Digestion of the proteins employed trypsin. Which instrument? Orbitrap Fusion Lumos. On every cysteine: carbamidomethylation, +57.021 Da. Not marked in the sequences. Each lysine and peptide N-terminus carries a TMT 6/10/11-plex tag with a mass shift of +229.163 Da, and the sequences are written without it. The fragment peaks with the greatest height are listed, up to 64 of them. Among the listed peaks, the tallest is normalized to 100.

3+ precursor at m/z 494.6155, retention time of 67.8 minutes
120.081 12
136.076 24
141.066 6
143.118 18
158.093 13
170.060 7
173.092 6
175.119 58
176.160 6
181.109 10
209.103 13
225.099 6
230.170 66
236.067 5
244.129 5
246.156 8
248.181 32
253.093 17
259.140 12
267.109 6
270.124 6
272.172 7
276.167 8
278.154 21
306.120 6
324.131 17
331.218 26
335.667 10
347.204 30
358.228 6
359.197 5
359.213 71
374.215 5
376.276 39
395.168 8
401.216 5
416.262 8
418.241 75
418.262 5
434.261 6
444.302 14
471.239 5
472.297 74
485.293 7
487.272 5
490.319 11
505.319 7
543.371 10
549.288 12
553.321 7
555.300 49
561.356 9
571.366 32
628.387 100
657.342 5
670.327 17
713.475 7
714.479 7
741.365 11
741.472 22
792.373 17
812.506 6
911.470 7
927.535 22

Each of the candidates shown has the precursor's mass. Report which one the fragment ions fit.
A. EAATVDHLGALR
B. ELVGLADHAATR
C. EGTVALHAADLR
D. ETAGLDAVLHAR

Option B. Matched b and y ion counts: 3 for A, 17 for B, 2 for C and 3 for D.

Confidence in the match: 99%
Assigned peaks:
y1+	175.119
y2+	276.167
y3+	347.204
y4+	418.241
y5+	555.300
y5++	278.154
y6+	670.327
y6++	335.667
y7+	741.365
y9+	911.470
b1+	359.213
b2+	472.297
b3+	571.366
b4+	628.387
b5+	741.472
b6+	812.506
b7+	927.535
y1-NH3+	158.093
y2-NH3+	259.140
y4-NH3+	401.216
a1+	331.218
a2+	444.302
a3+	543.371
a5+	713.475
int. AT	173.092
int. HA-CO	181.109
int. HA	209.103
int. DH-CO	225.099
int. AAT	244.129
int. DH	253.093
int. ADH	324.131
int. ADHA	395.168
cleaved tag	230.170